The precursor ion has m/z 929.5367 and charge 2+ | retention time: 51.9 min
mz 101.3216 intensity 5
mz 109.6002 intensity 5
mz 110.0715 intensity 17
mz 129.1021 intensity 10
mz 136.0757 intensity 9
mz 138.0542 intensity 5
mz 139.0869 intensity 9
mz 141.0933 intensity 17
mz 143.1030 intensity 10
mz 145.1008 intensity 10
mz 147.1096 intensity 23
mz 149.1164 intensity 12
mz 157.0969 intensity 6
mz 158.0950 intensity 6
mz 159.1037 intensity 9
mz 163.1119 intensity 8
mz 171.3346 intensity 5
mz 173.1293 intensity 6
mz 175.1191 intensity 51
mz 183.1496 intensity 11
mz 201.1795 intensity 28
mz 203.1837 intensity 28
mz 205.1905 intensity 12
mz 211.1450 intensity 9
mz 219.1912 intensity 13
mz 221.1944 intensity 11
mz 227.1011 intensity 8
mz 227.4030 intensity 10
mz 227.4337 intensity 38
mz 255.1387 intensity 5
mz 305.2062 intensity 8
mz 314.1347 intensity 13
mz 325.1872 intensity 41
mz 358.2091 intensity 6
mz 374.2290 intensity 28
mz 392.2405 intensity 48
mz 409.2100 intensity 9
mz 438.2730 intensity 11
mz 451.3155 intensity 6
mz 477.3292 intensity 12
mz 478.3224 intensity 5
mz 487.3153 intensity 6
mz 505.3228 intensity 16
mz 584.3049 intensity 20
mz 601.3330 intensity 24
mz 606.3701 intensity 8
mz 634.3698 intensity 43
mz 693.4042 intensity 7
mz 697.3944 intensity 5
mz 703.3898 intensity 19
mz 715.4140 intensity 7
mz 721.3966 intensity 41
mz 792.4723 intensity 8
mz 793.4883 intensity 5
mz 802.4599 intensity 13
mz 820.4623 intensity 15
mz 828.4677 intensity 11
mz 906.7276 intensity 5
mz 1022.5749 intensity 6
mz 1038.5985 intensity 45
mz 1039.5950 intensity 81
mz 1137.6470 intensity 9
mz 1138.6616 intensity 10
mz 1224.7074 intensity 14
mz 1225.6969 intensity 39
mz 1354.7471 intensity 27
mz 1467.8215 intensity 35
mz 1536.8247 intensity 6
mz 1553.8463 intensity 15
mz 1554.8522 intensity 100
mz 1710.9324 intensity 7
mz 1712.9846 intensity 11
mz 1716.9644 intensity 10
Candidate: (+304.21)-SLESVPLNLPESLR, probability 99%
Chemical formula: C75[13C]7H140N21[15N]O26 | Calculated mass: 1857.0514 Da | Cleavages seen: 8 of 13 | Neutral mass: 1857.059 Da | Cleavage: one end was not made by the enzyme | Residues whose order the peaks leave open: P6-L7, N8-L9, P10-L13
Identified fragments:
mz,ion
158.0950,y1-NH3
175.1191,y1
314.1347,PES internal
325.1872,PLN internal
358.2091,y3-NH3
392.2405,b1
438.2730,PLNL internal
477.3292,a2
487.3153,b2-H2O
505.3228,b2
584.3049,y5-NH3
601.3330,y5
606.3701,a3
634.3698,b3
693.4042,a4
697.3944,y6-NH3
703.3898,b4-H2O
721.3966,b4
792.4723,a5
802.4599,b5-H2O
820.4623,b5
828.4677,y7
1038.5985,y9
1137.6470,y10
1224.7074,y11
1553.8463,b12-NH3

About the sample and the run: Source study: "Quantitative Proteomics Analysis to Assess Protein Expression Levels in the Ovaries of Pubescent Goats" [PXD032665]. Organism of origin: Capra hircus. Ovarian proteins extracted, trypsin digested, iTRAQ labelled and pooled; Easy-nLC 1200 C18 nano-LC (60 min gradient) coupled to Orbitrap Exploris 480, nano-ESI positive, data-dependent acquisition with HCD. Conditions of this sample: strain: Anhui white goat; material: ovary; itraq mix: prepubertal and pubertal ovaries. Protease used: trypsin.